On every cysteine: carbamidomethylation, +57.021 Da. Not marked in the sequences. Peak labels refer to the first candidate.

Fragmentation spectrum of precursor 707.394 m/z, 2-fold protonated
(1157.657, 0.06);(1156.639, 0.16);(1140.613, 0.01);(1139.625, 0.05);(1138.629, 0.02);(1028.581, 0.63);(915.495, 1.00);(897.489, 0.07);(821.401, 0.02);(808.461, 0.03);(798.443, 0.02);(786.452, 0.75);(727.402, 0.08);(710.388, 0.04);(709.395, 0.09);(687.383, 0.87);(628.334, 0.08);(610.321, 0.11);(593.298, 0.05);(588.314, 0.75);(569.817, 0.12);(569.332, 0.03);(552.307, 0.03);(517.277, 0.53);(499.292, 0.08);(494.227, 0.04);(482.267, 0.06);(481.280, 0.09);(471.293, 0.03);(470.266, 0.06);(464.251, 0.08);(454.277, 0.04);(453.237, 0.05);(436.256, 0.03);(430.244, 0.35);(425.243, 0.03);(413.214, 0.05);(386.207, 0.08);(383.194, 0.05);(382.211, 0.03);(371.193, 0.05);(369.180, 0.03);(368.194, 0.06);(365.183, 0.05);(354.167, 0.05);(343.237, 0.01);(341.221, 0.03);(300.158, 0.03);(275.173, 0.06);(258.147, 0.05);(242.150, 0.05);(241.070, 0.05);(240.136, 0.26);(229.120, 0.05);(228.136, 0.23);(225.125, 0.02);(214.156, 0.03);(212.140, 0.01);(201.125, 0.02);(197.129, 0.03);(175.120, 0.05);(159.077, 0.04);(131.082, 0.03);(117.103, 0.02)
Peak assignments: 175.120 y(1); 430.244 y(4); 517.277 y(5); 588.314 y(6); 687.383 y(7); 786.452 y(8); 915.495 y(9); 1028.581 y(10); 1156.639 y(11); 159.077 b(2); 258.147 b(3); 386.207 b(4); 499.292 b(5); 628.334 b(6); 727.402 b(7); 413.214 y(4)-NH3; 897.489 y(9)-H2O; 1138.629 y(11)-H2O; 569.817 y(11)-H2O++; 240.136 b(3)-H2O; 368.194 b(4)-H2O; 369.180 b(4)-NH3; 481.280 b(5)-H2O; 482.267 b(5)-NH3; 610.321 b(6)-H2O; 709.395 b(7)-H2O; 808.461 b(8)-H2O; 131.082 a(2); 471.293 a(5); 201.125 int. TV; 214.156 int. QL-CO; 228.136 int. VQ; 229.120 int. EV; 242.150 int. QL; 341.221 int. VQL; 371.193 int. QLE; 470.266 int. VQLE
Rank 1: GTVQLEVVASPASR - 99%
Modified residues: none
Elemental formula: C60H104N18O21
Explained intensity: 88%
Protein match: Natural cytotoxicity triggering receptor 3 ligand 1 (NCR3LG1, Q68D85)
Location: 133-146
Measured neutral mass: 1412.773 Da
Order taken from the database: G1-T2, P11-S13

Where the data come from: Source organism: Homo sapiens. Fragmentation: HCD.